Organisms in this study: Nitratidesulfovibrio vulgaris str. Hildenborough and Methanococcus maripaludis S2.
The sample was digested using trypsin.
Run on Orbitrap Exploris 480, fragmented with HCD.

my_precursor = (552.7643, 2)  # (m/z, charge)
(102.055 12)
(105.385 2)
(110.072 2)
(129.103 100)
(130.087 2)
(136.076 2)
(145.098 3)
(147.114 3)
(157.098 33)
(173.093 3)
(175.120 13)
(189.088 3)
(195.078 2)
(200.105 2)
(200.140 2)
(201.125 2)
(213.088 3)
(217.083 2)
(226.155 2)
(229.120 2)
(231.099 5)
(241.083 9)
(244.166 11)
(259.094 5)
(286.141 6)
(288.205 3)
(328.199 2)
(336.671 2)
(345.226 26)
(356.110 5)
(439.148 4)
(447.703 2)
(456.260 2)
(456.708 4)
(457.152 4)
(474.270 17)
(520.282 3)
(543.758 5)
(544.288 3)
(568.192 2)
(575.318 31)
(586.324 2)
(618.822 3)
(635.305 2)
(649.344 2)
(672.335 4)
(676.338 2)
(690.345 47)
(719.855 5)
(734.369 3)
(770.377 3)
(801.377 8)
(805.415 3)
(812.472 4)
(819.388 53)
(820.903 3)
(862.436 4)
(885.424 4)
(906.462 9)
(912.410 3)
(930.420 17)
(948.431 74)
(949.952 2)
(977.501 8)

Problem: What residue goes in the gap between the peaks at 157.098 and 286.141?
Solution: Peak-to-peak difference 129.043; matches glutamate (E), residue mass 129.043.

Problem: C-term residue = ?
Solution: That is arginine (R).

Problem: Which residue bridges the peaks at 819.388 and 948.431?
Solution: The spacing of 129.043 matches glutamate (E), whose residue mass is 129.043.

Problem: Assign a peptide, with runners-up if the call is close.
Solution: GVEEDTEGIR
Confidence: 99%

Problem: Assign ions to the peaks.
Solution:
ion	m/z
y1	175.120
y2	288.205
y3	345.226
y4	474.270
y5	575.318
y6	690.345
y7	819.388
y8	948.431
b2	157.098
b3	286.141
y3-17	328.199
y4-18	456.260
y6-18	672.335
y6-18^2	336.671
y7-18	801.377
a2	129.103
prec-18^2	543.758
internal-DT-28	189.088
internal-VE-28	201.125
internal-TE-18	213.088
internal-DT	217.083
internal-VE	229.120
internal-TE	231.099
internal-EE-18	241.083
internal-EE	259.094
imm E	102.055
Probably co-isolated: KATAVDFEPK, charge 2, m/z 553.30; its peaks: y1 147.114, b2 200.140, y2 244.166, y4 520.282, b6 586.324, y5 635.305, y7 805.415, b8 862.436, y8 906.462, y9 977.501